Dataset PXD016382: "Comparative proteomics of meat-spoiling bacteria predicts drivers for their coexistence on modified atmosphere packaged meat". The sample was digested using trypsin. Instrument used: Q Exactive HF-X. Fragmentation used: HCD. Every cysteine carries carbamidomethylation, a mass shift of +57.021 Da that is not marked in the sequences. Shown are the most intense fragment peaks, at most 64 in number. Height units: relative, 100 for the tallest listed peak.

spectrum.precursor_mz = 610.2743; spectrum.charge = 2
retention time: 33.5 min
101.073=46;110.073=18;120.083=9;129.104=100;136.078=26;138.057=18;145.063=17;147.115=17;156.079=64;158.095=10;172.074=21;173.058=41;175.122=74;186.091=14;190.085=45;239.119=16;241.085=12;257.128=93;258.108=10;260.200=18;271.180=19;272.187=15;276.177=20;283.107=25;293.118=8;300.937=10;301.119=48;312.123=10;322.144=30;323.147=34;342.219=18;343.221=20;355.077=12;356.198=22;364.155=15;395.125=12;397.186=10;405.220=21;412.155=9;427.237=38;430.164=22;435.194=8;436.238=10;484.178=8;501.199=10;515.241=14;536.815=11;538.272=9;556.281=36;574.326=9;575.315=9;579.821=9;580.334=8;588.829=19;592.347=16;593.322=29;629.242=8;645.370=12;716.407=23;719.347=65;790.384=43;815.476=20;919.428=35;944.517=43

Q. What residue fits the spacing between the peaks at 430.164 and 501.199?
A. A difference of 71.035 is observed; it matches alanine (A), residue mass 71.037.

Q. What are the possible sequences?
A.
1. DGQEAYEAVTH, very high, 99%

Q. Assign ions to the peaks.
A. 101.073 [Q immonium], 110.073 [H immonium], 136.078 [Y immonium], 145.063 [a2], 156.079 [y1], 158.095 [int. GQ-CO], 173.058 [b2], 186.091 [int. GQ], 239.119 [y2-H2O], 257.128 [y2], 283.107 [b3-H2O], 293.118 [int. YE], 301.119 [b3], 356.198 [y3], 364.155 [int. EAY], 412.155 [b4-H2O], 427.237 [y4], 430.164 [b4], 435.194 [int. AYEA], 484.178 [b5-NH3], 501.199 [b5], 515.241 [y9-H2O++], 538.272 [y5-H2O], 556.281 [y5], 719.347 [y6], 790.384 [y7], 919.428 [y8]

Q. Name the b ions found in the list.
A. b2, b3, b4 and b5.

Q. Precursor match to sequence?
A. The calculated m/z equals 610.2649; accordingly, the error equals +15.4 ppm.

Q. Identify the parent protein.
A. Aldo/keto reductase (CNY62_03035, A0A1D2L5Q5, Brochothrix thermosphacta), residues 27 to 37 (not unique: other genes encoding it, 1).

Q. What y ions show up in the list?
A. y1, y2, y3, y4, y5, y6, y7 and y8.